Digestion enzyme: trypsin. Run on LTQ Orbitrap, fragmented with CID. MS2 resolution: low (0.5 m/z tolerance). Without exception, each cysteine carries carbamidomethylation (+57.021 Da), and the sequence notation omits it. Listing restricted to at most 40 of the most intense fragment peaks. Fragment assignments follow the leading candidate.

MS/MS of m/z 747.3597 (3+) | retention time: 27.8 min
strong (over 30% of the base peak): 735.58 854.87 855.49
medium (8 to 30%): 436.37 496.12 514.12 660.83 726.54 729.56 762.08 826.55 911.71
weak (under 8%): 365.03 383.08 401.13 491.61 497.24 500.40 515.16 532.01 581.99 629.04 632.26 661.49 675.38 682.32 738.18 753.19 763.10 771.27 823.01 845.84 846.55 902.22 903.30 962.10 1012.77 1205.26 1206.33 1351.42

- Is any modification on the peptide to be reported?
  Yes, report oxidation on M15.

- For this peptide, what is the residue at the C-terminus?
  K (lysine).

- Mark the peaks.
  401.13	b4-H2O
436.37	y7 2+
496.12	y4-H2O
500.40	y8 2+
514.12	y4 or b5-H2O
581.99	y9 2+
632.26	y10 2+
660.83	y11 2+
726.54	y12 2+
762.08	y13 2+
771.27	b8-H2O
826.55	y14 2+
845.84	y15-H2O 2+
854.87	y15 2+
911.71	y16 2+
962.10	y17 2+
1012.77	y18 2+

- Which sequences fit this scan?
  ESTTLGEAMGTYQPM(+15.99)IPNRK - very strong

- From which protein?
  Root phototropism protein 3 (RPT3, Q9FMF5), residues 617 to 636 (other genes whose proteins hold it: 3).